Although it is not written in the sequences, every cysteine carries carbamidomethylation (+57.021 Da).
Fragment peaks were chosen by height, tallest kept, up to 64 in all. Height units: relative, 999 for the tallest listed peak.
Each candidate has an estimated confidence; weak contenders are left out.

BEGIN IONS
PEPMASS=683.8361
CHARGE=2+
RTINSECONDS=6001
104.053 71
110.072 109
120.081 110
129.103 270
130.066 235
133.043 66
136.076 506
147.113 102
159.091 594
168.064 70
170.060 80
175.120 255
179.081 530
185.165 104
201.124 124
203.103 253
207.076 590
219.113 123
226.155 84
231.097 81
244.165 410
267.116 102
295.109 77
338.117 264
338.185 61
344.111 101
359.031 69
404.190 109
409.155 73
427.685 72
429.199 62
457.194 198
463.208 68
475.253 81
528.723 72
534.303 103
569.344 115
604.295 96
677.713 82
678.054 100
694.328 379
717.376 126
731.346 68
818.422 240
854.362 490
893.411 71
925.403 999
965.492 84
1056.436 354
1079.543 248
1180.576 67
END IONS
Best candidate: WTNFTLEEQAK
Probability correct: 0.99
Elemental formula: C62H91N15O20
Calculated monoisotopic mass: 1365.6565 Da
Explained intensity: 22%
Backbone bonds with an ion: 8 of 10
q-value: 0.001
Observed mass: 1365.658 Da
Identified fragments: 147.113 (y1 +K), 475.253 (y4 +EQA), 604.295 (y5 +E), 717.376 (y6 +L), 818.422 (y7 +T), 965.492 (y8 +F), 1079.543 (y9 +N), 1180.576 (y10 +T), 129.103 (y1-H2O), 201.124 (y2-NH3), 120.081 (imm. F), 159.091 (imm. W)

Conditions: The digestion used trypsin. Recorded on Q Exactive.